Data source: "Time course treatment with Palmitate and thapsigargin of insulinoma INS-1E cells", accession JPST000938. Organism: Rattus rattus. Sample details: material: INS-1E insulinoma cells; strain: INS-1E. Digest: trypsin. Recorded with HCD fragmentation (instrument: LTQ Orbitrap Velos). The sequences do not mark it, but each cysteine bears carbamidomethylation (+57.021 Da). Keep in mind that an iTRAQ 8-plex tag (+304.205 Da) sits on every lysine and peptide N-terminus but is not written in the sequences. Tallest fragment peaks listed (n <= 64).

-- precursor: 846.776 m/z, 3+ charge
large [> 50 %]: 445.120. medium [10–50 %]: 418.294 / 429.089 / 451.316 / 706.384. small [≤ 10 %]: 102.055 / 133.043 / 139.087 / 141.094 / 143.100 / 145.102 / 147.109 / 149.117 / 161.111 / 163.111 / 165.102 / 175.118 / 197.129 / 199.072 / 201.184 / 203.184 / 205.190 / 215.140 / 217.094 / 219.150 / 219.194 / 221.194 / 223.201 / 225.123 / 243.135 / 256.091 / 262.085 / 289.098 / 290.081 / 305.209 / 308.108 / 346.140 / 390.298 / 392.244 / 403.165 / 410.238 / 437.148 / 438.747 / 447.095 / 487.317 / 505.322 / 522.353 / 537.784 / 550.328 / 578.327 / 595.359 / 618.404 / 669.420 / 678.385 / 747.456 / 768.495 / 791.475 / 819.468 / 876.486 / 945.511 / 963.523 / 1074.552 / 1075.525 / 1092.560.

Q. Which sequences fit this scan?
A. LCQLGSEFCELEVFAK
Confidence: 0.99
Runners-up: none found

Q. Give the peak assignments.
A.
706.384,b3
418.294,b1
451.316,y1
819.468,b4
522.353,y2
1092.560,b7
669.420,y3
876.486,b5
133.043,immonium C(cam)
578.327,b2
963.523,b6
102.055,immonium E
305.209,tag ion
768.495,y4
945.511,b6-H2O
437.148,int. EFC
403.165,int. CEL
390.298,a1
678.385,a3
791.475,a4
550.328,a2
1074.552,b7-H2O
1075.525,b7-NH3
505.322,y2-NH3